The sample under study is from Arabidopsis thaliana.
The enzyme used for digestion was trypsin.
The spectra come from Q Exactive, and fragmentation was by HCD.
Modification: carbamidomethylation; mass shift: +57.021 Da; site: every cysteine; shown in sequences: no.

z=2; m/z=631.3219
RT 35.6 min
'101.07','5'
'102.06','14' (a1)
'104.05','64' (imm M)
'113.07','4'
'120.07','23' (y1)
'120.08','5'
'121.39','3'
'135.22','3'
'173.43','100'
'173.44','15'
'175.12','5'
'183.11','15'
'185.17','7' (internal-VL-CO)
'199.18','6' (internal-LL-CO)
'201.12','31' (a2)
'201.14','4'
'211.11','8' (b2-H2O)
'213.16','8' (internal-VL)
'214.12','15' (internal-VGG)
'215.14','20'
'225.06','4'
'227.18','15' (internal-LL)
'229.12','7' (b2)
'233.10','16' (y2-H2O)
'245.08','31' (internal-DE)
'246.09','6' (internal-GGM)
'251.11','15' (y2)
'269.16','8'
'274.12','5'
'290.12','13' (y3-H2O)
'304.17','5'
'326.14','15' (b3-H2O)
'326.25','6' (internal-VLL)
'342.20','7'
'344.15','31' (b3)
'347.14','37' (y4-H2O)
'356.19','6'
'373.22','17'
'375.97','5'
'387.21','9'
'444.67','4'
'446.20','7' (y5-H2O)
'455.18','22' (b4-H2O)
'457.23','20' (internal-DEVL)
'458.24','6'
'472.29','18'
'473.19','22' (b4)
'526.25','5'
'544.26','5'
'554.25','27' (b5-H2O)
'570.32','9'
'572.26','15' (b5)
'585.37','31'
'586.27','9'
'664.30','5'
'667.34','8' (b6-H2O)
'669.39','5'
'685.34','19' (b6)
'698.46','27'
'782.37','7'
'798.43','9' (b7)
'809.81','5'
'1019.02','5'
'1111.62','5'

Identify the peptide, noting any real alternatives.
EVDEVLLVGGMT - almost certain

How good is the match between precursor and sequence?
The error is +1.7 ppm relative to the theoretical m/z of 631.3209.

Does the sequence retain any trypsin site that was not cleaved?
None present.

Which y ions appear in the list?
y1 and y2.

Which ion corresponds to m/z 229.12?
The ion at m/z 229.12 is b2, corresponding to the first 2 residues (EV), charge 1+.